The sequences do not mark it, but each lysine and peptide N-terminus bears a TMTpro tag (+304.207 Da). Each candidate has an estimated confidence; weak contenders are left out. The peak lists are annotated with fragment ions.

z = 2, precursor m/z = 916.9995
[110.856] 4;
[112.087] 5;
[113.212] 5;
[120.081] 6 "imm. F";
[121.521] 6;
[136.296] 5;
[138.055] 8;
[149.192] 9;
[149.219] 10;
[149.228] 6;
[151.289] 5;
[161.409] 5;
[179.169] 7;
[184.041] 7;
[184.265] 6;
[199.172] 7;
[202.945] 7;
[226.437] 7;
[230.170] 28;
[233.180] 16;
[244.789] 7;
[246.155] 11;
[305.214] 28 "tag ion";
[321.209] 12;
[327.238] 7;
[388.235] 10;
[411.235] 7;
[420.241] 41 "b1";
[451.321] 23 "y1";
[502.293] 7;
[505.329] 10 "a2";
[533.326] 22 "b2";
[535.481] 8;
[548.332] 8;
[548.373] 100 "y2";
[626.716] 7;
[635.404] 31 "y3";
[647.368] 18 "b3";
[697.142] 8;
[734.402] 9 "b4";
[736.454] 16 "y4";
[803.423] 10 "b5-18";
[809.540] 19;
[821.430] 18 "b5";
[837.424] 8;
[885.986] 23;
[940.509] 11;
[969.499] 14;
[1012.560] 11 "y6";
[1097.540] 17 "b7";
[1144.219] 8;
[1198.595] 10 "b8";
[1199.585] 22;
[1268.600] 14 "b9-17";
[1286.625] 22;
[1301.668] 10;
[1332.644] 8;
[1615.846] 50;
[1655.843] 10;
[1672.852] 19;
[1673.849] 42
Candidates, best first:
  DLNSSFETSPK	0.99
Modifications: only the fixed ones; Elemental formula: C68[13C]14H131N15[15N]4O27; Monoisotopic mass: 1831.9813 Da; Mass error: +1.7 ppm; Bonds covered: 9 of 10; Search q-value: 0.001; Protein: Serine/threonine-protein kinase VRK3 (Vrk3, Q8K3G5); Stretches of unproven order: F6-E7

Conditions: This one is from Mus musculus. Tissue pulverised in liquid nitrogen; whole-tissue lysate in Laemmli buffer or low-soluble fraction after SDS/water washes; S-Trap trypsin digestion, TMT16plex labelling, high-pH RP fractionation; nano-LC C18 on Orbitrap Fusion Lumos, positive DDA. Protease for the digest: trypsin. Note that the instrument was Orbitrap Fusion Lumos.